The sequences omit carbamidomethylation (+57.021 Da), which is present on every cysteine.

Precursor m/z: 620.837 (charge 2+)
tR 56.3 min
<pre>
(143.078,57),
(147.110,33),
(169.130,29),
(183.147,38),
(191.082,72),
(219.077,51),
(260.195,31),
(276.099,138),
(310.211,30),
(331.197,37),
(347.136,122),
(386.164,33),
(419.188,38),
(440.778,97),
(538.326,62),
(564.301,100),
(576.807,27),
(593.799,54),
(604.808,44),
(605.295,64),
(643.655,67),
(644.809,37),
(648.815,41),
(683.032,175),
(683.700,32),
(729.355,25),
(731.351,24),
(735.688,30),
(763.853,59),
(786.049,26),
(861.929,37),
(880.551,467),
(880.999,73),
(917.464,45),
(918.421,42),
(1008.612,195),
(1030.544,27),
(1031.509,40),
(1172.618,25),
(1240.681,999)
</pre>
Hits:
* IPINILEEGDK 90%
Modifications: none
Chemical formula: C55H93N13O19
Matched intensity: 34%
Cleavages seen: 4 of 10
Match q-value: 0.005
From protein: Uncharacterized protein (CSP5_1594, A0A1N5VZM3)
Residues: 35-45
Peak annotations:
| m/z | ion |
|---|---|
| 1240.681 | precursor |
| 564.301 | y10^2 |
| 917.464 | y8 |
| 183.147 | a2 |
| 147.110 | y1 |
| 1030.544 | y9 |

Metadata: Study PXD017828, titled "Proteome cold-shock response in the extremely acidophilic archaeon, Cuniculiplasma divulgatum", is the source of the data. Taxonomy: Cuniculiplasma divulgatum. Recorded for this sample: strain: S5 (JCM 30642T); material: cells; medium: modified DSMZ medium 88. Protein cleavage by trypsin.